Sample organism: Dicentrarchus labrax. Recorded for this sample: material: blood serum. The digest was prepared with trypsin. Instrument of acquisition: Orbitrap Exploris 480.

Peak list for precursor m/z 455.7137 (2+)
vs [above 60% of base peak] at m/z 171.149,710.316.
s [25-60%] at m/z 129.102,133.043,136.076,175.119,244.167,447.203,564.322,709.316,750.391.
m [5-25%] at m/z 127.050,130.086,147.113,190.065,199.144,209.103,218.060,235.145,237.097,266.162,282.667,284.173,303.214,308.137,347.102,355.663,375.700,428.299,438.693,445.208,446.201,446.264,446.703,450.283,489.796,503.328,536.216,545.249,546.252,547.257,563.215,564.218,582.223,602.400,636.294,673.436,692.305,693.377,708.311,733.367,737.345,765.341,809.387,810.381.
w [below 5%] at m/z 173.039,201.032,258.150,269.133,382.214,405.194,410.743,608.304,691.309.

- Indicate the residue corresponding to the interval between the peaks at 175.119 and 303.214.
  The residue mass of lysine (K) is 128.095, which matches the gap of 128.095.

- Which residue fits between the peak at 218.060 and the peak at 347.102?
  A difference of 129.042 is observed; it matches glutamate (E), residue mass 129.043.

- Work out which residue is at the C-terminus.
  Arginine [R].

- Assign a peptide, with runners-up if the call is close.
  C[+57.0215]GENFKR - high

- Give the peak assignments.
  133.043 -> a1+, 175.119 -> y1+, 190.065 -> a2+, 218.060 -> b2+, 282.667 -> y4++, 303.214 -> y2+, 347.102 -> b3+, 375.700 -> y6++, 447.203 -> p-NH3++, 450.283 -> y3+, 564.322 -> y4+, 733.367 -> y6-NH3+, 750.391 -> y6+

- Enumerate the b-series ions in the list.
  b2 and b3.

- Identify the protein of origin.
  Proteoglycan 4b (prg4b, A0A8C4IS11), residues 69 to 75.

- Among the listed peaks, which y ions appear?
  y1, y2, y3, y4 and y6.